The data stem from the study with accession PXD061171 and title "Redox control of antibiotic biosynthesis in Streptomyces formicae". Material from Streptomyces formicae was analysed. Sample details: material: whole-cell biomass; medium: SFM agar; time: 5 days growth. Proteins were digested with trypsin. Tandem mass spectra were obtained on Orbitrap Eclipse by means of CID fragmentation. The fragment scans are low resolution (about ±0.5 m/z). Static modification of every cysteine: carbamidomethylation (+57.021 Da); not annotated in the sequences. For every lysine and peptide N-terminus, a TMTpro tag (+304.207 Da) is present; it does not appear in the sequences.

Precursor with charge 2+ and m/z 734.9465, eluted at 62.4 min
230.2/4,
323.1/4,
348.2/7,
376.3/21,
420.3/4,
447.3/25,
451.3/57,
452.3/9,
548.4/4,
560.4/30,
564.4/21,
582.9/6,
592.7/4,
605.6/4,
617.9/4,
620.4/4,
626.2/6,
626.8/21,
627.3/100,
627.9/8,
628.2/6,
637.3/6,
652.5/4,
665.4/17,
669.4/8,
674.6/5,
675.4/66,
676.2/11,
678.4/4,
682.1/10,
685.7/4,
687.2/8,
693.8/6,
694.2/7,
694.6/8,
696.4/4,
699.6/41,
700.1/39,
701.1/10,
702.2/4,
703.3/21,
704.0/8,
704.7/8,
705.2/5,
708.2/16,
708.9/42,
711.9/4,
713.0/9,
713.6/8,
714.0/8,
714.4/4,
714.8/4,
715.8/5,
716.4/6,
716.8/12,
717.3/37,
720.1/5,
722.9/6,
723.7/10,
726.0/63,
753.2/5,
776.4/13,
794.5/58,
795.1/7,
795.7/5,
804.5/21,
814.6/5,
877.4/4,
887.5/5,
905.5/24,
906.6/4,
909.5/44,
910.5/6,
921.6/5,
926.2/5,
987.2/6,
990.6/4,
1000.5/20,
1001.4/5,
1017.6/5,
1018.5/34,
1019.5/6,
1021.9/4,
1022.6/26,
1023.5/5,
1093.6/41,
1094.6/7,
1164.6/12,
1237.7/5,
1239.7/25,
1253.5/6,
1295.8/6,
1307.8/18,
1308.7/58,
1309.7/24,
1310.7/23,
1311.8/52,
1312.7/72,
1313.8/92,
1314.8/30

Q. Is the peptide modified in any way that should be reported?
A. None.

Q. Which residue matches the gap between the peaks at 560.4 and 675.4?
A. Here the gap is 115.0, a match for aspartate (D) with its residue mass of 115.0.

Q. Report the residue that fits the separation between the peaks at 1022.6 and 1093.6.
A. gap=71.0; residue=alanine (A); residue mass=71.0

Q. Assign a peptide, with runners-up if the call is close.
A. AAIDETIK
Estimated probability: 99%
Other possibilities: -

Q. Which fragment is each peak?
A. 348.2 is a1, 376.3 is b1, 447.3 is b2, 451.3 is y1, 452.3 is y1 13C, 560.4 is b3, 564.4 is y2, 665.4 is y3, 675.4 is b4, 726.0 is prec-H2O++, 776.4 is y4-H2O or a5, 794.5 is y4, 804.5 is b5, 887.5 is b6-H2O, 905.5 is b6, 906.6 is b6 13C, 909.5 is y5, 910.5 is y5 13C, 990.6 is a7, 1000.5 is b7-H2O, 1001.4 is b7-H2O 13C, 1018.5 is b7, 1019.5 is b7 13C, 1022.6 is y6, 1023.5 is y6 13C, 1093.6 is y7, 1094.6 is y7 13C

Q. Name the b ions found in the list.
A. b1, b2, b3, b4, b5, b6 and b7.

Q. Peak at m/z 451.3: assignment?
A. m/z 451.3: y1, the last residue (K), charge 1+.